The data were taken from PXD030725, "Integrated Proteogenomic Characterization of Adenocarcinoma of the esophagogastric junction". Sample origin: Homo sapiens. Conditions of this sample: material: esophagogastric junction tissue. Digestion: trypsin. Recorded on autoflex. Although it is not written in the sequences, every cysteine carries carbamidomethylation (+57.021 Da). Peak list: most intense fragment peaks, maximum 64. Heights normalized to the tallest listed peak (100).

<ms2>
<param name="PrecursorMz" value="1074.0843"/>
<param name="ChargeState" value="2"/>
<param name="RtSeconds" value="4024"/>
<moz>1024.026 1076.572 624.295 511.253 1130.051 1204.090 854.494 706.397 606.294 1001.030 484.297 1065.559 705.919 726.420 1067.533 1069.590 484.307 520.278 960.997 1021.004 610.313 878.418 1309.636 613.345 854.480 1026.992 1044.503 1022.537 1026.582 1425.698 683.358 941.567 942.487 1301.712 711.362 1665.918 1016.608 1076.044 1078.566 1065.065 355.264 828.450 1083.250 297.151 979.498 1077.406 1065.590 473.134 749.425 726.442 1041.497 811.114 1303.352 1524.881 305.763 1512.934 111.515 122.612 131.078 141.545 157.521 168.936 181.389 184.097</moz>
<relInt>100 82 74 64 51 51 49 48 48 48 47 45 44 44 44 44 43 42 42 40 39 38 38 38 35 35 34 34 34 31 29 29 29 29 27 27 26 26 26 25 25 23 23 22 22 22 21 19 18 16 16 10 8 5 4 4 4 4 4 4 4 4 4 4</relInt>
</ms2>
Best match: LIKEELQSQVELLNSFEK (99%)
PTMs: none; Elemental formula: C96H159N23O32; Theoretical neutral mass: 2146.1522 Da; Mass error: +0.9 ppm; Explained intensity: 29%; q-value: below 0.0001; Source protein: Tripeptidyl-peptidase 2 (TPP2, P29144); Location: 169-186; Species: Homo sapiens; Neutral mass: 2146.154 Da; Residues whose order the peaks leave open: S8-Q9, E11-L13, N14-E17
Ions assigned: 624.30 (y5); 854.49 (b7); 606.29 (y5-H2O); 1001.03 (b17++); 1065.56 (parent-NH3++); 1069.59 (b9); 484.31 (b4); 961.00 (y16++); 613.35 (b5); 711.36 (y12++); 1078.57 (y9); 1065.07 (parent-H2O++); 355.26 (b3); 979.50 (y8); 726.44 (b6)